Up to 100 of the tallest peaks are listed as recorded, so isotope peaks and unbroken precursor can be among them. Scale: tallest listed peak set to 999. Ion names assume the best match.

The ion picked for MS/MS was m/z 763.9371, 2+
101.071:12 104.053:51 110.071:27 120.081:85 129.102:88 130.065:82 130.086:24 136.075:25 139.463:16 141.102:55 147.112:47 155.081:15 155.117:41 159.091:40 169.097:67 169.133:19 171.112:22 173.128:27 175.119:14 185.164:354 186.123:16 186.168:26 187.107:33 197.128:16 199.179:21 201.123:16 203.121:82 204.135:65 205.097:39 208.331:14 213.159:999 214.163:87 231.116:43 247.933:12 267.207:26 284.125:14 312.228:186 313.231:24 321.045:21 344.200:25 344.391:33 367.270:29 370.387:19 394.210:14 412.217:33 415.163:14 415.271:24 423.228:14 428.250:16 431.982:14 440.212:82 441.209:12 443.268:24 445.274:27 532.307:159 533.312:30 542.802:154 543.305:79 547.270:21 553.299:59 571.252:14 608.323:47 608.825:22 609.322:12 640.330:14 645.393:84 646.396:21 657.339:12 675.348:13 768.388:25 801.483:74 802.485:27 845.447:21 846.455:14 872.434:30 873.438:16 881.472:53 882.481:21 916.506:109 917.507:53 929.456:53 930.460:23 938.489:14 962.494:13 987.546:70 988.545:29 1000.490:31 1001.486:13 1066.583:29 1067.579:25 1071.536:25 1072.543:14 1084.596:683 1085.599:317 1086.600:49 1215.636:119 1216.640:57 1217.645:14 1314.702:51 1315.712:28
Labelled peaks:
| m/z | ion |
|---|---|
| 101.071 | imm Q |
| 104.053 | imm M |
| 129.102 | y1-H2O |
| 130.086 | y1-NH3 |
| 141.102 | int(PA-CO) |
| 147.112 | y1 |
| 169.097 | int(PA) |
| 171.112 | int(LG) |
| 173.128 | int(IS-CO) |
| 185.164 | a2 |
| 186.123 | y2-H2O |
| 186.168 | a2 13C |
| 187.107 | y2-NH3 |
| 201.123 | int(IS) |
| 203.121 | int(VM-CO) |
| 204.135 | y2 |
| 213.159 | b2 |
| 214.163 | b2 13C |
| 231.116 | int(VM) |
| 284.125 | int(PAD) |
| 312.228 | b3 |
| 313.231 | b3 13C |
| 344.200 | int(LVM) |
| 415.163 | int(MPAD) |
| 415.271 | a4 |
| 428.250 | y4-NH3 |
| 440.212 | int(PADGV) |
| 443.268 | b4 |
| 445.274 | y4 |
| 532.307 | y5 |
| 533.312 | y5 13C |
| 542.802 | y11 2+ |
| 543.305 | y11 2+ 13C |
| 553.299 | int(PADGVI) |
| 608.323 | y12 2+ |
| 608.825 | y12 2+ 13C |
| 609.322 | y12 2+ 13C2 |
| 645.393 | y6 |
| 646.396 | y6 13C |
| 801.483 | y8 |
| 802.485 | y8 13C |
| 916.506 | y9 |
| 917.507 | y9 13C |
| 987.546 | y10 |
| 988.545 | y10 13C |
| 1066.583 | y11-H2O |
| 1067.579 | y11-H2O 13C |
| 1084.596 | y11 |
| 1085.599 | y11 13C |
| 1086.600 | y11 13C2 |
| 1215.636 | y12 |
| 1216.640 | y12 13C |
| 1217.645 | y12 13C2 |
| 1314.702 | y13 |
| 1315.712 | y13 13C |
Top hit: VLVMPADGVISQLGK (prob. 0.99)
PTMs: none
Elemental formula: C68H119N17O20S
Monoisotopic mass: 1525.8538 Da
Intensity explained: 82%
Bond coverage: 11 of 14
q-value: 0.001
Protein: Phosphatidylserine decarboxylase proenzyme (psd, P0A8K3)
Protein positions: 84-98
Observed mass: 1525.860 Da

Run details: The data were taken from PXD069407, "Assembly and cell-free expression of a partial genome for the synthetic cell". The sample: material: cell-free expression reaction (PURE system); time: 16 h at 37 °C; extract: tryptic digest. Digestion of the proteins employed trypsin. Source instrument: Q Exactive.